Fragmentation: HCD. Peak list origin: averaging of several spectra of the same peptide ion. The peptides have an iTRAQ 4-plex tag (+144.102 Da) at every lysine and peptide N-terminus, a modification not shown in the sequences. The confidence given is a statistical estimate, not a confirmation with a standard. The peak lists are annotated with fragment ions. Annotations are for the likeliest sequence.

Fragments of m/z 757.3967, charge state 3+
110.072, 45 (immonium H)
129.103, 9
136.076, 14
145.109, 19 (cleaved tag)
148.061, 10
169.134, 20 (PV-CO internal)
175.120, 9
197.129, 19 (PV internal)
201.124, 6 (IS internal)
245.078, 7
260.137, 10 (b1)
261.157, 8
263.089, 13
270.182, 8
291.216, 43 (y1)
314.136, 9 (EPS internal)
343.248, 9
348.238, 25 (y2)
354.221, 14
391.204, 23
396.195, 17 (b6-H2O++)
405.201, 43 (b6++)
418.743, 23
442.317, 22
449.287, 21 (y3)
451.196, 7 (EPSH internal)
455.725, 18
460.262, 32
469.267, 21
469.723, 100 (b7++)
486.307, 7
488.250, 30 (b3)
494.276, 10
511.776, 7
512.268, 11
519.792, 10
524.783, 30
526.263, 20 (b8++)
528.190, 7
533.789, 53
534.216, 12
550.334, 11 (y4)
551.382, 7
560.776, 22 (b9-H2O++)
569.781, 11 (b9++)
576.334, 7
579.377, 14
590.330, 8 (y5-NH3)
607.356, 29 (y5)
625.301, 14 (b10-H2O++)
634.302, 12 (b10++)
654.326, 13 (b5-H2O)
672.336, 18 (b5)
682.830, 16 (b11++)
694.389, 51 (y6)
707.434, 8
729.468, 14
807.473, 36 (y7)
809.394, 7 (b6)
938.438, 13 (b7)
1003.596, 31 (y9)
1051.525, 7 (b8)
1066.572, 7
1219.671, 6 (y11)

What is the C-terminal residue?
That is lysine (K).

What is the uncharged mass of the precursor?
With 1.00728 as the proton mass, (m/z − 1.00728) × 3 = 2269.168 Da.

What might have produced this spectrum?
DVEPSHEISEPVLSGTTGK [secure, 99%]

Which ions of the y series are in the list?
y1, y2, y3, y4, y5, y6, y7, y9 and y11.

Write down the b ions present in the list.
b1, b3, b5, b6, b7, b8, b9, b10 and b11.

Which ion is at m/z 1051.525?
The ion b8 gives the peak at m/z 1051.525; it corresponds to the first 8 residues (DVEPSHEI), charge 1+.